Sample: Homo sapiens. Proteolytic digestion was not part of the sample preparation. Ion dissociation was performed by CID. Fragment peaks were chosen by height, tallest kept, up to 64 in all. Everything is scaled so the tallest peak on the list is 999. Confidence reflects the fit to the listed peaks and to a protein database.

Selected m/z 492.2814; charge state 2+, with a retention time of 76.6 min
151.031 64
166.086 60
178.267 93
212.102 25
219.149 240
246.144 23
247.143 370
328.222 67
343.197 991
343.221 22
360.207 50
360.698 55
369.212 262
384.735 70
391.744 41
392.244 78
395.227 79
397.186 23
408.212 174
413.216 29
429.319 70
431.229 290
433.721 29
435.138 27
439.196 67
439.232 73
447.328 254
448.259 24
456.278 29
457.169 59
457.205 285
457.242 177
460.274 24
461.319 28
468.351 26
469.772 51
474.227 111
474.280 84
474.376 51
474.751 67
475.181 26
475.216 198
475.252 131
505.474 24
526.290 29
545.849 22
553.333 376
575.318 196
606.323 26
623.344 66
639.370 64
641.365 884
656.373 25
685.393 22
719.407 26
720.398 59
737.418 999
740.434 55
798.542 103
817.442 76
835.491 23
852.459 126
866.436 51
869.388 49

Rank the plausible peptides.
VFPSPLPNI 99%

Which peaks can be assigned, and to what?
int(PN) at 212.10, a2+ at 219.15, y2+ at 246.14, b2+ at 247.14, y3+ at 343.20, int(PSPL) at 395.23, b4-H2O+ at 413.22, b4+ at 431.23, y4+ at 456.28, y5+ at 553.33, int(PSPLPN) at 606.32, b6+ at 641.37, y7-H2O+ at 719.41, y7+ at 737.42, b8+ at 852.46

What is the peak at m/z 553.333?
m/z 553.333, ion y5+, the last 5 residues (PLPNI), charge 1+.

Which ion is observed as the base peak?
Assignment for m/z 737.418: y7+, i.e. the last 7 residues (PSPLPNI), charge 1+.